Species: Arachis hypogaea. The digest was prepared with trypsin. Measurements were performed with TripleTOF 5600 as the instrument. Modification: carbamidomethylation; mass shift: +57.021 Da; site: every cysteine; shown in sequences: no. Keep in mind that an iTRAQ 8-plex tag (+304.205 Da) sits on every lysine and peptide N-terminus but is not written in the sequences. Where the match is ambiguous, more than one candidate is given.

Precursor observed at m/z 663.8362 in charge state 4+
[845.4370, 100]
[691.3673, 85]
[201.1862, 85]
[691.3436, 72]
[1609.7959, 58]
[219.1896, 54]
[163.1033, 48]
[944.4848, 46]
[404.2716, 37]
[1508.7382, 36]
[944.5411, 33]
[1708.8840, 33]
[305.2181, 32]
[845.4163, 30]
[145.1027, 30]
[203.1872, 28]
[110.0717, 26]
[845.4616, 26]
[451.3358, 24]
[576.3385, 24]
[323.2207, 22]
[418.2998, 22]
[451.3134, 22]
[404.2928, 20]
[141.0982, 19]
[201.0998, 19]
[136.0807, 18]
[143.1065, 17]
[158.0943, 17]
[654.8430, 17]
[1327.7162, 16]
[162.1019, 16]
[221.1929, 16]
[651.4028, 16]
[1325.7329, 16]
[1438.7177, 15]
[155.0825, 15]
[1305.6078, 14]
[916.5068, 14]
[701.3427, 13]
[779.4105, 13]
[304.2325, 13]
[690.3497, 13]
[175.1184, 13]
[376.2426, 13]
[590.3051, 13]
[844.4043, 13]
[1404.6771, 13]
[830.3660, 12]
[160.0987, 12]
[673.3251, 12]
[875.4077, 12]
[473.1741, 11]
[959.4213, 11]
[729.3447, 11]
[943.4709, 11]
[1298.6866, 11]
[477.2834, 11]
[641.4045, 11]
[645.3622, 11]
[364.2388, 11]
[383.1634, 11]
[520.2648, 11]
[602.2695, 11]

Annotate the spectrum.
845.4370 b6; 691.3673 b4; 1609.7959 y11; 944.4848 b7; 1508.7382 y10; 1708.8840 y12; 576.3385 b3; 451.3134 y1; 654.8430 y8(2+); 651.4028 y3; 916.5068 a7

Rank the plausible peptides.
#1 VGDDPGVVTAEERNEEAEK	99%

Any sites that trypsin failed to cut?
Yes: after R13 (1 in all).